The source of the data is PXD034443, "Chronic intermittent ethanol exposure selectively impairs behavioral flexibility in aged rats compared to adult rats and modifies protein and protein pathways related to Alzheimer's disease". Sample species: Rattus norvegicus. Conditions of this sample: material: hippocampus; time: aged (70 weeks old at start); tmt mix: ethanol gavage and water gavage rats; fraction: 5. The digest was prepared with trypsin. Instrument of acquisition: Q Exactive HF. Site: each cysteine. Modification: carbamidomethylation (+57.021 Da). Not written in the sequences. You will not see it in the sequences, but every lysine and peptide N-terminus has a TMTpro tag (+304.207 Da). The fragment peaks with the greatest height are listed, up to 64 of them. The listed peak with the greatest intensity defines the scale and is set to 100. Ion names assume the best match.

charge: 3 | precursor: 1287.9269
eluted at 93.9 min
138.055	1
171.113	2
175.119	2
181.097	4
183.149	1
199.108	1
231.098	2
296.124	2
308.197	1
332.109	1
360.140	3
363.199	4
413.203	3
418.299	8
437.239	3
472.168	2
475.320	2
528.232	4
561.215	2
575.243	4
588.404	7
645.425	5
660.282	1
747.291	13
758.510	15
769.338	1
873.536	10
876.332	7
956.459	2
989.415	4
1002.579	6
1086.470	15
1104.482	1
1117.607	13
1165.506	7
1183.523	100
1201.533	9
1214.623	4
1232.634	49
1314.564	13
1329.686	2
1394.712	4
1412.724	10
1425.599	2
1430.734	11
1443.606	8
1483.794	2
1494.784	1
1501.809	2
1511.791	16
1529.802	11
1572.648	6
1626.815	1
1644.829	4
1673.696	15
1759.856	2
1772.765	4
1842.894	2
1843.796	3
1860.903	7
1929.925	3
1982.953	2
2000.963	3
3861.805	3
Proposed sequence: unknown
Measured neutral mass: 3860.759 Da